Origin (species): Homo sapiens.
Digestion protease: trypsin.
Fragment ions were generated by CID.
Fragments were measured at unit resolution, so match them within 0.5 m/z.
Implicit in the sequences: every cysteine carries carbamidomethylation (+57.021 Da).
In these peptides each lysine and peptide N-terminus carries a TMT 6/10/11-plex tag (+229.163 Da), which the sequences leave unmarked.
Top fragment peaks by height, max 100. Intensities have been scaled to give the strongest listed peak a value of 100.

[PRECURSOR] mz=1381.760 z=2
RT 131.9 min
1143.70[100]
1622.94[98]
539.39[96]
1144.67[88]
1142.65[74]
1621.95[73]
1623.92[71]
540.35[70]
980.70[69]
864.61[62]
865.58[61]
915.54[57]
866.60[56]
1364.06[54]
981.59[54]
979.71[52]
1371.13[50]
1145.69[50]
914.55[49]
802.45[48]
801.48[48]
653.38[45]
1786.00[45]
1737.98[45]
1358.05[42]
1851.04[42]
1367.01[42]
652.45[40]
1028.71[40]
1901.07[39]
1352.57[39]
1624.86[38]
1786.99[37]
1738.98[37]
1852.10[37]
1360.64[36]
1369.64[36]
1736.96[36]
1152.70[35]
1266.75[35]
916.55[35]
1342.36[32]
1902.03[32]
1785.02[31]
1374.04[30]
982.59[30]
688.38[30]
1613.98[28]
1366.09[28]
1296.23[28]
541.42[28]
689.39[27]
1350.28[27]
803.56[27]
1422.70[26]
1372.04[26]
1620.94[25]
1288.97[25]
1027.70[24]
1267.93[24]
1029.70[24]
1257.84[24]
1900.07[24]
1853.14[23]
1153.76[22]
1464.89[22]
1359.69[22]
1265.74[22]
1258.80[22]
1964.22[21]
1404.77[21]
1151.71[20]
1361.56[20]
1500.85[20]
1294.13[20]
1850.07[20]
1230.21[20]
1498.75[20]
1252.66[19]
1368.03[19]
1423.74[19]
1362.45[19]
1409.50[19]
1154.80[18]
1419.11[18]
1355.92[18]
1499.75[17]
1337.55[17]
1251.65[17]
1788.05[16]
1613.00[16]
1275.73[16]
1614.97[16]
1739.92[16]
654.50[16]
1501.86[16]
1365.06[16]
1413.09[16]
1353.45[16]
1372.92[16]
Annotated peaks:
- 539.39: y5
- 652.45: y6
- 688.38: b4
- 801.48: b5
- 864.61: y8
- 914.55: b6
- 979.71: y9
- 1027.70: b7
- 1142.65: b8
- 1151.71: y11
- 1498.75: b11
- 1499.75: b11 M+1
- 1620.94: y15
Assignment: SLEELILDNNQLGDDLVLPGLPR [99%]
Monoisotopic mass: 2761.5065 Da
Share of listed intensity explained: 16%
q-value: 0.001
Protein: Leucine-rich melanocyte differentiation-associated protein (LRMDA, Q9H2I8)